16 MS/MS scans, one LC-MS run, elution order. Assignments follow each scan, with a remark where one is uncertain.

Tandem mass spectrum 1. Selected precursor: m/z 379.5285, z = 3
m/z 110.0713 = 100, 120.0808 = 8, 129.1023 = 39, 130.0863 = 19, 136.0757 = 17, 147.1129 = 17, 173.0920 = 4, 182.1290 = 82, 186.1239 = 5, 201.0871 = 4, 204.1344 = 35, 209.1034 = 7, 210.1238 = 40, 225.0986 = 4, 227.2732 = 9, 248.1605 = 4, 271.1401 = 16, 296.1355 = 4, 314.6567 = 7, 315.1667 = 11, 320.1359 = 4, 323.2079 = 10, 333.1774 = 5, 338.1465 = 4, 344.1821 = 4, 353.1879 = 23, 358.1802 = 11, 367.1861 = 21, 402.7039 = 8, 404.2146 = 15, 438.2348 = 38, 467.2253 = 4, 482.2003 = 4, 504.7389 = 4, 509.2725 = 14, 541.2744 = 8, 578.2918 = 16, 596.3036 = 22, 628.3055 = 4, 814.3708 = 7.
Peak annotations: nothing assigned
Call: unidentified

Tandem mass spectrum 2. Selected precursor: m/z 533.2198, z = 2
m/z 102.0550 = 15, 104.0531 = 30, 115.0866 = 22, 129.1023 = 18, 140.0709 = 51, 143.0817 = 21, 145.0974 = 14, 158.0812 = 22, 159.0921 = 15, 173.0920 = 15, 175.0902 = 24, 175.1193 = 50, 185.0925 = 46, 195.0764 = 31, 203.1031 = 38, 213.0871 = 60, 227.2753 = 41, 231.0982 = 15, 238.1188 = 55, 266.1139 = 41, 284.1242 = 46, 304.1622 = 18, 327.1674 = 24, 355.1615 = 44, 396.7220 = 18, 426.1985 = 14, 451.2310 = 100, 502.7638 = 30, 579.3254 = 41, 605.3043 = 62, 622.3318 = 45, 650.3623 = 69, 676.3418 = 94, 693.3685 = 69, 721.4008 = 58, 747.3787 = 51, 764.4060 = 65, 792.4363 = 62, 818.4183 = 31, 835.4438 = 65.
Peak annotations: 129.1023 is y1-18, 175.0902 is a2, 104.0531 is immonium M, 159.0921 is immonium W
Call: MADWANDDK [0.60]

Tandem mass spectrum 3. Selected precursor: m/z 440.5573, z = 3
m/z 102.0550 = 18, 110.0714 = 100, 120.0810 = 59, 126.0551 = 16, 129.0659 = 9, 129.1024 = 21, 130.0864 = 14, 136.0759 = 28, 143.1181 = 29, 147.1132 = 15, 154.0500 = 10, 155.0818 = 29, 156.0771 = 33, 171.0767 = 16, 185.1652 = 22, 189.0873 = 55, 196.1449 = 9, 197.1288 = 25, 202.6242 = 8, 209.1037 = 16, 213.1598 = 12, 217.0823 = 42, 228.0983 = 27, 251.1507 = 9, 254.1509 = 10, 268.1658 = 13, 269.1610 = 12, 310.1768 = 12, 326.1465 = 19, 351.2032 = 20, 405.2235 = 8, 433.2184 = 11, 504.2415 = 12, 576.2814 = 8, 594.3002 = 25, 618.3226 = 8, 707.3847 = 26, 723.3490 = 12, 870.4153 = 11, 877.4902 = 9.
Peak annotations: 147.1132 is y1, 310.1768 is y2, 576.2814 is y4, 723.3490 is y5, 870.4153 is y6, 504.2415 is y7^2, 129.1024 is y1-18, 130.0864 is y1-17, 433.2184 is b4-17, 102.0550 is immonium E, 110.0714 is immonium H, 120.0810 is immonium F, 136.0759 is immonium Y
Call: QIAHFFEHYK [0.98]
Formula: C64H86N16O15

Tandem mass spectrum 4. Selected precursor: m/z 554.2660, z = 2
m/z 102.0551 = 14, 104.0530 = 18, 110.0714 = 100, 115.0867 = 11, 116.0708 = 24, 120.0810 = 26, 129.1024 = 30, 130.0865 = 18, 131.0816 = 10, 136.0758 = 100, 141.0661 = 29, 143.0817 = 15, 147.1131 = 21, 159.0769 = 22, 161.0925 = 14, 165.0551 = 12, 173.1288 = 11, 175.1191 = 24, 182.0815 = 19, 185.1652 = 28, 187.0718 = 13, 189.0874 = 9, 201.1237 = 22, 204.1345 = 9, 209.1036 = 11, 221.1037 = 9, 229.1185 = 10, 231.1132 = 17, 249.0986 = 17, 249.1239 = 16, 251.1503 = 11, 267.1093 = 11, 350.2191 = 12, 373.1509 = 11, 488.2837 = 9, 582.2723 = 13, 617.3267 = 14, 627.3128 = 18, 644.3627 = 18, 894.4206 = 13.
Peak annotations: 182.0815 is y1, 249.0986 is b2-17, 110.0714 is immonium H, 120.0810 is immonium F, 136.0758 is immonium Y
Call: HQFAQSLNY [0.25]

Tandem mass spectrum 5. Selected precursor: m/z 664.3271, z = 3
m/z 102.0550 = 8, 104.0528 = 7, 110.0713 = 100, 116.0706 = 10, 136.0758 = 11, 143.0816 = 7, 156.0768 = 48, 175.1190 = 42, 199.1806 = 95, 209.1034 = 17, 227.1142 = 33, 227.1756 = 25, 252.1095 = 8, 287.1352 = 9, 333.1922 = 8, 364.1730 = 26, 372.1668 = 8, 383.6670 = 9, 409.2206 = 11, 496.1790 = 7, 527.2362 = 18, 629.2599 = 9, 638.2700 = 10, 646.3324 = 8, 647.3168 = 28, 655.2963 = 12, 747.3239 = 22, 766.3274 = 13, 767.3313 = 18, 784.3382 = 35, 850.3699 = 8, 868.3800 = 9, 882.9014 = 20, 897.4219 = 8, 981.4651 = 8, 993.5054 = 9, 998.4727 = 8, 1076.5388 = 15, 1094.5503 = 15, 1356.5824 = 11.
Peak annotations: 156.0768 is y1, 227.1142 is y2, 364.1730 is y3, 527.2362 is y4, 655.2963 is y5, 784.3382 is y6, 897.4219 is y7, 998.4727 is y8, 1356.5824 is y11, 747.3239 is y12^2, 882.9014 is y15^2, 227.1756 is b2, 993.5054 is b9, 1094.5503 is b10, 209.1034 is y2-18, 638.2700 is y5-17, 766.3274 is y6-18, 383.6670 is y6-18^2, 1076.5388 is b10-18, 199.1806 is a2, 252.1095 is internal HN, 372.1668 is internal YHA, 409.2206 is internal TGIH, 496.1790 is internal HNED, 102.0550 is immonium E, 110.0713 is immonium H, 136.0758 is immonium Y
Call: LLTGIHNEDTIEQYHAH [0.99]
Formula: C87H131N25O29

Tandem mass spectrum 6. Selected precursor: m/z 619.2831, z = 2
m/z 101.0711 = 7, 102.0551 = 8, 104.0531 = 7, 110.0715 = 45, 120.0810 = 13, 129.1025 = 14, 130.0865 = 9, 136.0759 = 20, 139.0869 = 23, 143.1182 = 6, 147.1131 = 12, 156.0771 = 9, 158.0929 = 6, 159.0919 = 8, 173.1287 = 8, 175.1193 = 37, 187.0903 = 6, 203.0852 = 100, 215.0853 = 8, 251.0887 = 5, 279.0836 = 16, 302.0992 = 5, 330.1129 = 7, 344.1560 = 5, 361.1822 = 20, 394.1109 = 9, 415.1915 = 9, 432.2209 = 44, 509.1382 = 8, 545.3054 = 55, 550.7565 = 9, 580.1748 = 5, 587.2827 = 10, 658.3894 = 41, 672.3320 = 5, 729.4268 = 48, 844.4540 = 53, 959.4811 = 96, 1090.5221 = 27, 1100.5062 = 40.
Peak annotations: 175.1193 is y1, 361.1822 is y3, 432.2209 is y4, 545.3054 is y5, 658.3894 is y6, 729.4268 is y7, 844.4540 is y8, 959.4811 is y9, 1090.5221 is y10, 279.0836 is b2, 394.1109 is b3, 509.1382 is b4, 580.1748 is b5, 158.0929 is y1-17, 344.1560 is y3-17, 415.1915 is y4-17, 215.0853 is b2-64, 330.1129 is b3-64, 251.0887 is a2, 587.2827 is parent-64^2, 302.0992 is internal DDA, 102.0551 is immonium E, 104.0531 is immonium M
Call: M(ox)MDDALLAGER [0.95]
Formula: C49H84N14O19S2

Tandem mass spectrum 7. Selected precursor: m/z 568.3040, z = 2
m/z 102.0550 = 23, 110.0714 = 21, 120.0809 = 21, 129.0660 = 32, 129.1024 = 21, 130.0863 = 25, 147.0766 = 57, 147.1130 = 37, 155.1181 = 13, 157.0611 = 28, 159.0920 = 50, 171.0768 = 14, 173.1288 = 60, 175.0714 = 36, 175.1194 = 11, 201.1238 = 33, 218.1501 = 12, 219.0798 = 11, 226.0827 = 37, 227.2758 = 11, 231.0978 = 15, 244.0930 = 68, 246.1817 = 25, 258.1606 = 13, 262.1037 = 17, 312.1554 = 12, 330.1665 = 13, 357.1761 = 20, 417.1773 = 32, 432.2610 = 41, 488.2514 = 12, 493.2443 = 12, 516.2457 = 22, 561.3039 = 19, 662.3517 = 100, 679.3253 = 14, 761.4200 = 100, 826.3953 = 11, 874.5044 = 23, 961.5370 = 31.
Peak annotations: 147.1130 is y1, 246.1817 is y2, 432.2610 is y3, 561.3039 is y4, 662.3517 is y5, 761.4200 is y6, 874.5044 is y7, 961.5370 is y8, 175.0714 is b2, 262.1037 is b3, 129.1024 is y1-18, 130.0863 is y1-17, 157.0611 is b2-18, 244.0930 is b3-18, 357.1761 is b4-18, 147.0766 is a2, 173.1288 is internal SL-28, 201.1238 is internal SL, 231.0978 is internal TE, 312.1554 is internal VTE-18, 330.1665 is internal VTE, 417.1773 is internal TEW, 516.2457 is internal VTEW, 102.0550 is immonium E, 159.0920 is immonium W
Call: SSSLVTEWVK [0.99]
Formula: C51H82N12O17

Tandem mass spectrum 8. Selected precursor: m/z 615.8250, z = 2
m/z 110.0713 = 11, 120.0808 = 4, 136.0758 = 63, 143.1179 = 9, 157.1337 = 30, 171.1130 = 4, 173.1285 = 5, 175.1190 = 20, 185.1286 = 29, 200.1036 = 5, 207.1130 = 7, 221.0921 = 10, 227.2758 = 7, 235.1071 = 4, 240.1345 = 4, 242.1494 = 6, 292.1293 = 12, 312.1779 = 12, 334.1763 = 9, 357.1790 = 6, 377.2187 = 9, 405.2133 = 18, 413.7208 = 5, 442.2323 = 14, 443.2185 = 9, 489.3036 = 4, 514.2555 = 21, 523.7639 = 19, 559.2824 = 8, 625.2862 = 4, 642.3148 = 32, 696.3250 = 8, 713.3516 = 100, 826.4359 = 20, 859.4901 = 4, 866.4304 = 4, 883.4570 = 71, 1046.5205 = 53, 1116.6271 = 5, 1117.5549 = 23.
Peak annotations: 175.1190 is y1, 312.1779 is y2, 443.2185 is y3, 514.2555 is y4, 642.3148 is y5, 713.3516 is y6, 357.1790 is y6^2, 826.4359 is y7, 413.7208 is y7^2, 883.4570 is y8, 442.2323 is y8^2, 1046.5205 is y9, 523.7639 is y9^2, 1117.5549 is y10, 559.2824 is y10^2, 185.1286 is b2, 405.2133 is b4, 625.2862 is y5-17, 696.3250 is y6-17, 866.4304 is y8-17, 157.1337 is a2, 377.2187 is a4, 143.1179 is internal GI-28, 171.1130 is internal GI, 200.1036 is internal AQ, 207.1130 is internal AY-28, 221.0921 is internal YG, 235.1071 is internal AY, 242.1494 is internal GIA, 292.1293 is internal AYG, 334.1763 is internal YGI, 110.0713 is immonium H, 136.0758 is immonium Y
Call: IAYGIAQAMHR [0.99]
Formula: C54H87N17O14S

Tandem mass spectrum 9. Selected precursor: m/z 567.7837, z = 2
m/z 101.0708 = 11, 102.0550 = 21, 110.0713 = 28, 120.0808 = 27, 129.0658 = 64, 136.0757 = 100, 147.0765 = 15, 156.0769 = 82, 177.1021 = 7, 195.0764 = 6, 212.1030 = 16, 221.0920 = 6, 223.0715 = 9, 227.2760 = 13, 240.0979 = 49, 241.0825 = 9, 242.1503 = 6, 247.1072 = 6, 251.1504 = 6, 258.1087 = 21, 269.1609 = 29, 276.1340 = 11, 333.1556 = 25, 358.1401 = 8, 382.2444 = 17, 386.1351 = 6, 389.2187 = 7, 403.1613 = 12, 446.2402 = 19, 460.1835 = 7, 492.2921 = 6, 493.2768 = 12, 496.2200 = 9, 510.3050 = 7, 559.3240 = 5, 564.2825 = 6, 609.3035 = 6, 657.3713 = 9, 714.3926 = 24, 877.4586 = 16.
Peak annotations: 156.0769 is y1, 269.1609 is y2, 382.2444 is y3, 510.3050 is y4, 657.3713 is y5, 714.3926 is y6, 877.4586 is y7, 258.1087 is b2, 251.1504 is y2-18, 492.2921 is y4-18, 493.2768 is y4-17, 240.0979 is b2-18, 241.0825 is b2-17, 403.1613 is b3-18, 460.1835 is b4-18, 102.0550 is a1, 221.0920 is internal YG, 242.1503 is internal QL, 276.1340 is internal FQ, 333.1556 is internal GFQ, 389.2187 is internal FQL, 446.2402 is internal GFQL, 496.2200 is internal QYGF, 101.0708 is immonium Q, 110.0713 is immonium H, 120.0808 is immonium F, 136.0757 is immonium Y
Call: EQYGFQLLH [0.99]
Formula: C53H75N13O15

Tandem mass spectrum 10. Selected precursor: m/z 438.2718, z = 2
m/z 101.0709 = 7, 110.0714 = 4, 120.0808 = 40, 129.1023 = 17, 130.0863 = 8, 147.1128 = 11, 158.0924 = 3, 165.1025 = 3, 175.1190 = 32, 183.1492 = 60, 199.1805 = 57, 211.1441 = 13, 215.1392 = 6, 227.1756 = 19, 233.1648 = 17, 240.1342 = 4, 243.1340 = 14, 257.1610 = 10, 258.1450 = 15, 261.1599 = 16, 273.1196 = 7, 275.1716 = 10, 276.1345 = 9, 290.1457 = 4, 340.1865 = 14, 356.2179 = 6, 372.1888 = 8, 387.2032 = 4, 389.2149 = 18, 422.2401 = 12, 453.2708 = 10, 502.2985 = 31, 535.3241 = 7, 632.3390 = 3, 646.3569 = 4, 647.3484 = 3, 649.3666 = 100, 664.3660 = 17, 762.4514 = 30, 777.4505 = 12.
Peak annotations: 175.1190 is y1, 290.1457 is y2, 389.2149 is y3, 502.2985 is y4, 649.3666 is y5, 762.4514 is y6, 227.1756 is b2, 158.0924 is y1-17, 273.1196 is y2-17, 372.1888 is y3-17, 632.3390 is y5-17, 199.1805 is a2, 233.1648 is internal LF-28, 261.1599 is internal LF, 120.0808 is immonium F
Call: ILFLVDR [0.99]
Formula: C42H70N10O10

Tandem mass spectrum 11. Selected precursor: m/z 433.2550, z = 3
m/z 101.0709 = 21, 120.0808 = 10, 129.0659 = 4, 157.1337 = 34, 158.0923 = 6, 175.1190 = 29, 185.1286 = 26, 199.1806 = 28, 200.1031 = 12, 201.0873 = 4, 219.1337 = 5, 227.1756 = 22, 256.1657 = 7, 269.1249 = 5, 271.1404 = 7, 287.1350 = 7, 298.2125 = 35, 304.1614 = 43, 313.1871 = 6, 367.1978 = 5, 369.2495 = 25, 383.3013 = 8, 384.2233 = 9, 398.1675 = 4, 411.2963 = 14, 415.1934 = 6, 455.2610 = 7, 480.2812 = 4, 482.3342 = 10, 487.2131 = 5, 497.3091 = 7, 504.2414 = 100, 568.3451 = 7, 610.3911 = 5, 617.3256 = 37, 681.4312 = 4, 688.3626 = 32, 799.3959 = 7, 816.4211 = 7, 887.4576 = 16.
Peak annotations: 175.1190 is y1, 304.1614 is y2, 504.2414 is y4, 617.3256 is y5, 688.3626 is y6, 816.4211 is y7, 887.4576 is y8, 227.1756 is b2, 298.2125 is b3, 411.2963 is b4, 482.3342 is b5, 610.3911 is b6, 681.4312 is b7, 158.0923 is y1-17, 287.1350 is y2-17, 415.1934 is y3-18, 487.2131 is y4-17, 799.3959 is y7-17, 199.1806 is a2, 383.3013 is a4, 157.1337 is internal LA-28, 185.1286 is internal LA, 200.1031 is internal AQ, 201.0873 is internal AE, 256.1657 is internal AIA, 271.1404 is internal AQA, 313.1871 is internal IAQ, 369.2495 is internal LAIA, 384.2233 is internal AIAQ, 101.0709 is immonium Q
Call: ILAIAQAIAEER [0.99]
Formula: C57H100N16O18

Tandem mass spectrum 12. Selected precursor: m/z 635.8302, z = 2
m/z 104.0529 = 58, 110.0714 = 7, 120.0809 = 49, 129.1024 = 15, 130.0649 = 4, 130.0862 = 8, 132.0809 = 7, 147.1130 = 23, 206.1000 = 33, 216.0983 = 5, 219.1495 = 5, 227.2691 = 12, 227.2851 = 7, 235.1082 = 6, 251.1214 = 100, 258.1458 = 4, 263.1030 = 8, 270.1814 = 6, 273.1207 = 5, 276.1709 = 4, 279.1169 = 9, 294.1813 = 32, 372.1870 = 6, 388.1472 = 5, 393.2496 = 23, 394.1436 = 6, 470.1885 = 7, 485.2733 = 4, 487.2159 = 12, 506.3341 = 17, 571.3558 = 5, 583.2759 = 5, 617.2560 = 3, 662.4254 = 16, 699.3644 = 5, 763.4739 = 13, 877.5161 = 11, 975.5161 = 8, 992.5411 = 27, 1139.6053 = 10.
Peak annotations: 147.1130 is y1, 294.1813 is y2, 393.2496 is y3, 506.3341 is y4, 662.4254 is y6, 763.4739 is y7, 877.5161 is y8, 992.5411 is y9, 1139.6053 is y10, 279.1169 is b2, 394.1436 is b3, 129.1024 is y1-18, 130.0862 is y1-17, 276.1709 is y2-18, 975.5161 is y9-17, 251.1214 is a2, 216.0983 is internal NT, 235.1082 is internal FD-28, 258.1458 is internal TGV, 263.1030 is internal FD, 270.1814 is internal GVI, 273.1207 is internal NTG, 372.1870 is internal NTGV, 388.1472 is internal DNTG, 104.0529 is immonium M, 120.0809 is immonium F
Call: MFDNTGVIVFK [0.99]
Formula: C59H91N13O16S

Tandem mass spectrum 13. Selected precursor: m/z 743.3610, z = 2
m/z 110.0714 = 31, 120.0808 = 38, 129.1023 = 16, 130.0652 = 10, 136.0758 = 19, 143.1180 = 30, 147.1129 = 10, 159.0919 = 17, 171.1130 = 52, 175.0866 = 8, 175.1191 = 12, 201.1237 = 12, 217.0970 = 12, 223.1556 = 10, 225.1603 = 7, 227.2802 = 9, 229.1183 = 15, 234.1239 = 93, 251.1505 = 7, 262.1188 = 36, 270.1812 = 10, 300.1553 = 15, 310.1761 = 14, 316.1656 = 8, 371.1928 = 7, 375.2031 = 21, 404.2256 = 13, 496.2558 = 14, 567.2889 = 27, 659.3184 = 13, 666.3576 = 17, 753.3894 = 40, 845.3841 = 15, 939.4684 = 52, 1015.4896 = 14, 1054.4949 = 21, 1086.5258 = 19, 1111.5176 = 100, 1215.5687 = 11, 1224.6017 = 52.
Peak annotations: 175.1191 is y1, 404.2256 is y4, 567.2889 is y5, 666.3576 is y6, 753.3894 is y7, 939.4684 is y8, 1054.4949 is y9, 1111.5176 is y10, 1224.6017 is y11, 262.1188 is b2, 375.2031 is b3, 234.1239 is a2, 143.1180 is internal LG-28, 171.1130 is internal LG, 120.0808 is immonium F, 136.0758 is immonium Y, 159.0919 is immonium W
Call: NFLGDWSVYGTAR [0.99]
Formula: C68H96N18O20

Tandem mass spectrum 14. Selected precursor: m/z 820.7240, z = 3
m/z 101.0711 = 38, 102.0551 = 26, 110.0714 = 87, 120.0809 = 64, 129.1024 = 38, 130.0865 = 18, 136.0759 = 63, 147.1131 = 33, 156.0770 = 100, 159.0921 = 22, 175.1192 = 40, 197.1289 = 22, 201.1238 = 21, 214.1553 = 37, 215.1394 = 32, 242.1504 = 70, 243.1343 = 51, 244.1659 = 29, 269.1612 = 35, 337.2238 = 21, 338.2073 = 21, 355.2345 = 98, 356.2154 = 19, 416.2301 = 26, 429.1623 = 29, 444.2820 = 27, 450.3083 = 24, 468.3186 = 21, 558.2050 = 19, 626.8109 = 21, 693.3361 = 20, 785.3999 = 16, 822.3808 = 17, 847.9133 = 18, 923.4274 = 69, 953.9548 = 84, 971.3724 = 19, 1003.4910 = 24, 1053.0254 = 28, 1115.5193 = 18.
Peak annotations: 156.0770 is y1, 269.1612 is y2, 416.2301 is y3, 693.3361 is y5, 822.3808 is y6, 923.4274 is y7, 242.1504 is b2, 355.2345 is b3, 468.3186 is b4, 337.2238 is b3-18, 338.2073 is b3-17, 450.3083 is b4-18, 101.0711 is a1, 214.1553 is a2, 201.1238 is internal VT, 429.1623 is internal PTDD, 558.2050 is internal PTDDE, 102.0551 is immonium E, 110.0714 is immonium H, 120.0809 is immonium F, 136.0759 is immonium Y
Call: QLLLPTDDEGQNNVTENYFLH [0.90]
Formula: C108H162N28O38

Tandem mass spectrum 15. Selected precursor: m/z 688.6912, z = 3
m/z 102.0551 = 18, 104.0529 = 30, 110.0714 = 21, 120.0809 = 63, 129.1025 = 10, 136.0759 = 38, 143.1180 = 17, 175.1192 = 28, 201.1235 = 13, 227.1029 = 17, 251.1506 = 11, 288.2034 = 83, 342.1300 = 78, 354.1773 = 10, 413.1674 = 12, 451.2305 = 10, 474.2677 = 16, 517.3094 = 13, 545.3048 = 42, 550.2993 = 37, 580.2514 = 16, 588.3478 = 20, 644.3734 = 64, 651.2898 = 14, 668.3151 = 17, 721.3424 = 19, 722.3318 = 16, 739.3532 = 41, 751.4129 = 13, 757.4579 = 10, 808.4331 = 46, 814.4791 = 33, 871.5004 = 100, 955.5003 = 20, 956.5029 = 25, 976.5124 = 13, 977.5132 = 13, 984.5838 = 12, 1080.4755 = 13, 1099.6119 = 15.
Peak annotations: 175.1192 is y1, 288.2034 is y2, 474.2677 is y4, 545.3048 is y5, 644.3734 is y6, 757.4579 is y7, 814.4791 is y8, 871.5004 is y9, 984.5838 is y10, 1099.6119 is y11, 668.3151 is b7, 739.3532 is b8, 1080.4755 is b11, 580.2514 is b6-17, 651.2898 is b7-17, 721.3424 is b8-18, 722.3318 is b8-17, 227.1029 is internal PE, 342.1300 is internal PED, 413.1674 is internal APED, 102.0551 is immonium E
Call: QWAGPGAAPEDIGGIVAADLR [0.99]
Formula: C91H142N26O29

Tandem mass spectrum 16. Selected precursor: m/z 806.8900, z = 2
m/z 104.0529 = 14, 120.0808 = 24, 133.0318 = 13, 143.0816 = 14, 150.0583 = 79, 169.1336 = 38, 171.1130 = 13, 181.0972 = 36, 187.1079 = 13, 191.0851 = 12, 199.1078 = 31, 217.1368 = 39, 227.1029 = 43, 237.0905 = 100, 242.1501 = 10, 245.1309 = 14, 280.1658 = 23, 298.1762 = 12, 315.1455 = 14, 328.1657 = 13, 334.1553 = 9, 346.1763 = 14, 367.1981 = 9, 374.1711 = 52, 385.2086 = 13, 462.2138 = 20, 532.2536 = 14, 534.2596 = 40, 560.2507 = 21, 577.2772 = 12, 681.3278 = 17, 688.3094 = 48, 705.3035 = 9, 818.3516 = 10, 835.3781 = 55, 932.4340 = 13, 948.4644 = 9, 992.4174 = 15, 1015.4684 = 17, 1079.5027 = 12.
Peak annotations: 150.0583 is y1, 237.0905 is y2, 534.2596 is y5, 681.3278 is y6, 245.1309 is b2, 932.4340 is b7, 1079.5027 is b8, 217.1368 is a2, 280.1658 is internal PTV-18, 298.1762 is internal PTV, 328.1657 is internal FPT-18, 346.1763 is internal FPT, 374.1711 is internal PEF, 385.2086 is internal PTVS, 462.2138 is internal FWQ, 560.2507 is internal PEFW, 688.3094 is internal PEFWQ, 835.3781 is internal PEFWQF, 104.0529 is immonium M, 120.0808 is immonium F
Call: LMPEFWQFPTVSM [0.65]

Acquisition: Proteolytic enzyme: trypsin. Peptide fragmentation: HCD.